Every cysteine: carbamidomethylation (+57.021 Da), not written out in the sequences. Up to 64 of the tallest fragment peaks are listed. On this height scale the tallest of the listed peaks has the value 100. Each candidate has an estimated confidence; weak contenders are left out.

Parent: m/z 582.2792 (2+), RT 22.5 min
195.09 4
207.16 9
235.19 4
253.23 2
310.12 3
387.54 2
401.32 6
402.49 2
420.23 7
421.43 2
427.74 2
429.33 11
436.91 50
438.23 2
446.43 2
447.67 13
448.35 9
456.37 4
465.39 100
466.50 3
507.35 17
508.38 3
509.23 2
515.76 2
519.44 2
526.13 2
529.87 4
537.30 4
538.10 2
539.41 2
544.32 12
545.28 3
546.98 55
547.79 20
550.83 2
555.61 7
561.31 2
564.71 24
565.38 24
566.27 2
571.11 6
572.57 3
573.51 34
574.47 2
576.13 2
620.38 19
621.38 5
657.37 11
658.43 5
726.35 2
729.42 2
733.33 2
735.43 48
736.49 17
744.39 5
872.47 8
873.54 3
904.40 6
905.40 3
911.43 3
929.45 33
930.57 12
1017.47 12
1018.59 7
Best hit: AYGHDLSCIK, confident, 99%
Theoretical neutral mass: 1162.5441 Da
Mass error: -0.2 ppm
Share of listed intensity explained: 75%
Bond coverage: 9 of 9
Peak assignments: y3 +CIK = 420.23, y4 +S = 507.35, y5 +L = 620.38, y6 +D = 735.43, y7 +H = 872.47, y7^2 = 436.91, y8 +G = 929.45, y8^2 = 465.39, y9^2 +Y = 546.98, b2 +AY = 235.19, b4 +GH = 429.33, b5 +D = 544.32, b6 +L = 657.37, b7 +S = 744.39, b8 +C = 904.40, b9 +I = 1017.47, y8-H2O = 911.43, b7-H2O = 726.35, a2 = 207.16, a4 = 401.32, prec-H2O^2 = 573.51, y4 iso1 = 508.38, b5 iso1 = 545.28, y5 iso1 = 621.38, b6 iso1 = 658.43, y6 iso1 = 736.49, y7 iso1 = 873.54, b8 iso1 = 905.40, y8 iso1 = 930.57, b9 iso1 = 1018.59

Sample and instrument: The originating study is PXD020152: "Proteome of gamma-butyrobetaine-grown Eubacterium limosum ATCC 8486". Sample: Eubacterium limosum. Digestion enzyme: trypsin. Instrument: Orbitrap Fusion. Fragment m/z values are accurate only to about 0.5.